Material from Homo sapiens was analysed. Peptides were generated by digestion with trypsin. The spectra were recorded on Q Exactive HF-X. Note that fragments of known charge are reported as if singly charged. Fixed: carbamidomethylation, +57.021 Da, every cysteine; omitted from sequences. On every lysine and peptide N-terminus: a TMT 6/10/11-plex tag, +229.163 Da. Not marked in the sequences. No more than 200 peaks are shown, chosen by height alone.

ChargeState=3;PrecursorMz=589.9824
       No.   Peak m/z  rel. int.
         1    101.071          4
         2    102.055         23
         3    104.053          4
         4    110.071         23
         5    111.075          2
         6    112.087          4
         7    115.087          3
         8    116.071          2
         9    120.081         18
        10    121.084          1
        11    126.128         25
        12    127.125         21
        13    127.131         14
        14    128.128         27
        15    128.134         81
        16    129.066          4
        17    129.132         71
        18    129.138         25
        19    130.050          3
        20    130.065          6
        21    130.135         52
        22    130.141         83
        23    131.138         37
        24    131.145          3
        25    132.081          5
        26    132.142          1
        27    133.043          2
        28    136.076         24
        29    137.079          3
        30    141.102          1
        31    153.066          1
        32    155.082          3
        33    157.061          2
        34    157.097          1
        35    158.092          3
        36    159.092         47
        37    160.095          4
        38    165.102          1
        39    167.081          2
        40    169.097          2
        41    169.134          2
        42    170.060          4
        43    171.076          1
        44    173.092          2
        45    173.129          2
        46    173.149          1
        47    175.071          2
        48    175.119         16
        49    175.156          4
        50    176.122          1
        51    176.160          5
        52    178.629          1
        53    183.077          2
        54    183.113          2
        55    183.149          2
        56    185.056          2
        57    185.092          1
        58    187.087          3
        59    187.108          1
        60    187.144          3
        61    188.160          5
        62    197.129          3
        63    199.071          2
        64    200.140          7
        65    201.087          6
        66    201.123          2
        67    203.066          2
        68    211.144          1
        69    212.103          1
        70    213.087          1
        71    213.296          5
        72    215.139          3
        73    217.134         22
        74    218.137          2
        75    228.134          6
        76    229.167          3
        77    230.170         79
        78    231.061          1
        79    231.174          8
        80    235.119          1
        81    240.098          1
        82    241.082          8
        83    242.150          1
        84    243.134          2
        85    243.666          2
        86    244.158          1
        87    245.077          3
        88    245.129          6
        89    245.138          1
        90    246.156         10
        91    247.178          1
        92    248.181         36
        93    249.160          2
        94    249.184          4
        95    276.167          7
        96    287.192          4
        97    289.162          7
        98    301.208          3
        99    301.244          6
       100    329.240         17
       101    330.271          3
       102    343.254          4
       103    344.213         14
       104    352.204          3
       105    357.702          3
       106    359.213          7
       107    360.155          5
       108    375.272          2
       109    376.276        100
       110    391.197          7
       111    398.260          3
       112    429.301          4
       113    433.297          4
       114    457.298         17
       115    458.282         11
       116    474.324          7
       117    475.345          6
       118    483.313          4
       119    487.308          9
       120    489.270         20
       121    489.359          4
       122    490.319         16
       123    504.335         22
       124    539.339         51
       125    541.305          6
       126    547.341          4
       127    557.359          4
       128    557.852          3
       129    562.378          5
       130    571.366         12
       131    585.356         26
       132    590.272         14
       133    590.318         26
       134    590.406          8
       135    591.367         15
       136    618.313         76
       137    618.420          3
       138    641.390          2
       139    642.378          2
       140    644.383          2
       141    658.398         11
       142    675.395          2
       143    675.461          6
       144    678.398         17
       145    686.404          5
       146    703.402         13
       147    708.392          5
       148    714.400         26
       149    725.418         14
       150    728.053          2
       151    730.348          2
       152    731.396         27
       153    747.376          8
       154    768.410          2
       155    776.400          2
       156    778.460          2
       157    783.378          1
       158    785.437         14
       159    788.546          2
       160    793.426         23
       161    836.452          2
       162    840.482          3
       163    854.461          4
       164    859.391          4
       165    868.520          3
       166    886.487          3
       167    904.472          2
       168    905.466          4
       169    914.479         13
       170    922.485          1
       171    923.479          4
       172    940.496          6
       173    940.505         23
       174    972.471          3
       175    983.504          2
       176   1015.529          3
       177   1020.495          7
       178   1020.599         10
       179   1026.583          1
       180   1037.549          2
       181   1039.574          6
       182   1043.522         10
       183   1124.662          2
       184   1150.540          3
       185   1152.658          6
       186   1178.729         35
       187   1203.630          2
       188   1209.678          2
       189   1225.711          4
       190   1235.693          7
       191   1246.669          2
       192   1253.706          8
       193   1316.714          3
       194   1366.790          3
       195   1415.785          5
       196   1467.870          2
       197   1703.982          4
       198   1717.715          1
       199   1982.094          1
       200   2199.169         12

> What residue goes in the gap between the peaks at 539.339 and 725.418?
The gap is 186.079, which matches tryptophan (W), residue mass 186.079.

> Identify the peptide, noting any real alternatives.
NLQEAEEWYK, 0.99

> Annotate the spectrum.
376.276: y1 | 130.141: tag reporter | 128.134: tag reporter | 230.170: tag ion | 129.132: tag reporter | 130.135: tag reporter | 539.339: y2 | 159.092: imm. W | 131.138: tag reporter | 128.128: tag reporter | 585.356: b3 | 714.400: b4 | 129.138: tag reporter | 126.128: tag reporter | 136.076: imm. Y | 102.055: imm. E | 127.125: tag reporter | 457.298: b2 | 785.437: b5 | 127.131: tag reporter | 344.213: b1 | 725.418: y3 | 914.479: b6 | 1043.522: b7 | 231.174: tag ion M+1 | 708.392: y3-NH3 | 686.404: a4 | 429.301: a2 | 160.095: imm. W M+1 | 101.071: imm. Q | 557.359: a3 | 854.461: y4 | 131.145: tag reporter | 1015.529: a7 | 886.487: a6 | 137.079: imm. Y M+1 | 836.452: y4-H2O | 983.504: y5 | 768.410: b5-NH3 | 132.142: tag reporter M+1

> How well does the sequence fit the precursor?
+0.5 ppm, based on a calculated m/z of 589.9821.

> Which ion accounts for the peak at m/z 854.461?
Ion: y4. m/z: 854.461. Corresponds to the last 4 residues (EWYK), charge 1+.